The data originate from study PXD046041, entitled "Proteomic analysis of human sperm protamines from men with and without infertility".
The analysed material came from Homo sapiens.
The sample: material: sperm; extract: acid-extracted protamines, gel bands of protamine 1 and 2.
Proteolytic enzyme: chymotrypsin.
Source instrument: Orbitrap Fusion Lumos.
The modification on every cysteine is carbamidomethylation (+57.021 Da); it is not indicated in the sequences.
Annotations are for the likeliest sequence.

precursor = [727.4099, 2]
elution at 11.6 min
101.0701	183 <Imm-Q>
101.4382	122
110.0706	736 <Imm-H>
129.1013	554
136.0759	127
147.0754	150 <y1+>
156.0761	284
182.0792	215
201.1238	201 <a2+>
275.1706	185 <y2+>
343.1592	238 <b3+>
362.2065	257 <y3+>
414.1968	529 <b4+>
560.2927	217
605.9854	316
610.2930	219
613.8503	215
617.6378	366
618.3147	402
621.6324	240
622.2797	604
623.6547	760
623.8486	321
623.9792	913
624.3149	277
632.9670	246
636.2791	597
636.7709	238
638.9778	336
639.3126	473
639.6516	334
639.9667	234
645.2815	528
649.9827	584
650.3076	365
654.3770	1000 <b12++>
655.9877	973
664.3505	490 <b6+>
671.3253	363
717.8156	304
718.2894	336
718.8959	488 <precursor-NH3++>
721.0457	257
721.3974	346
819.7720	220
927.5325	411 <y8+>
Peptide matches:
1. DLNALHKATKSKQ | 0.99
Modified residues: none
Chemical formula: C62H108N20O20
Matched intensity: 27%
Backbone bonds with an ion: 7 of 12
Source protein: Semenogelin-2 (SEMG2, Q02383)